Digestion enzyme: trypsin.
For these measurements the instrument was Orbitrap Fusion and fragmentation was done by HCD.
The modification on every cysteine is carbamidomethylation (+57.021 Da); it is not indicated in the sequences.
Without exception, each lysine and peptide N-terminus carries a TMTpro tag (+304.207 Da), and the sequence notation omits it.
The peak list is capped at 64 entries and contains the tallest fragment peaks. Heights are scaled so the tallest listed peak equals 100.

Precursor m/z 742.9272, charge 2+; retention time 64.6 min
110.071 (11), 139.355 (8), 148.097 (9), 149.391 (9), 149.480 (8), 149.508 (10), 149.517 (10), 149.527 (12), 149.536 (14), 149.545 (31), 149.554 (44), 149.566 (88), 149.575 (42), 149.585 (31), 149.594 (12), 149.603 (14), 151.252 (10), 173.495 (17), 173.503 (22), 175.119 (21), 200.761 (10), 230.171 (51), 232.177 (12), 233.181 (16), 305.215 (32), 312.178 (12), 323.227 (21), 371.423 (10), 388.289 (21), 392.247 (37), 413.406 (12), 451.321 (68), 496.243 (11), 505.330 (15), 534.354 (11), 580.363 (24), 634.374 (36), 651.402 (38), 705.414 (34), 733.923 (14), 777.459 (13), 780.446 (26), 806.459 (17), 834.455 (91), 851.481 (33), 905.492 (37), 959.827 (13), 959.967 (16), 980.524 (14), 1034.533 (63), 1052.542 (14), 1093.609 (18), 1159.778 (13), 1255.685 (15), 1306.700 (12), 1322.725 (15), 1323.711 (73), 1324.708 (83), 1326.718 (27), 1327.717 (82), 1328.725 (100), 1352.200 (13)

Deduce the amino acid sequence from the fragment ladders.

The precursor sits at m/z 742.9272 with charge 2+, so the neutral mass is 1483.840 Da.

Stepping through the y ions from the C-terminus, beginning from water plus a proton (19.018):
y1 451.321: +432.303 = K(+304.21)
y2 580.363: +129.042 = E
y3 651.402: +71.039 = A
y4 780.446: +129.044 = a mass that would fit E
y5 851.481: +71.035 = A
y6 980.524: +129.043 = E
y7 1093.609: +113.085 = L/I
MH+ minus the last y ion: 391.24 = S with the terminal +304.21

The b series is read from the N-terminus and starts from a proton (1.007):
b1 392.247: +391.240 = S with the terminal +304.21
b2 505.330: +113.083 = L/I
b3 634.374: +129.044 = E
b4 705.414: +71.040 = A
b5 834.455: +129.041 = a mass that would fit E
b6 905.492: +71.037 = A
b7 1034.533: +129.041 = E
Final b -> MH+ less water: 432.30 = K(+304.21)

What the steps support is SLEA[129.041]AEK; they leave the rest open. L is written for L/I.

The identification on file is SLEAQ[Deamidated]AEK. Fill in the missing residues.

129.041: Q[Deamidated], 129.043 by calculation
The peptide's calculated mass is 1483.838 Da.

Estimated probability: 99%
Fragment assignments:
b5	834.455
y1	451.321
b7	1034.533
y3	651.402
b1	392.247
b6	905.492
b3	634.374
b4	705.414
y5	851.481
tag ion	305.215
y4	780.446
y2	580.363
y7	1093.609
a5	806.459
b2	505.330
parent-H2O 2+	733.923
y6	980.524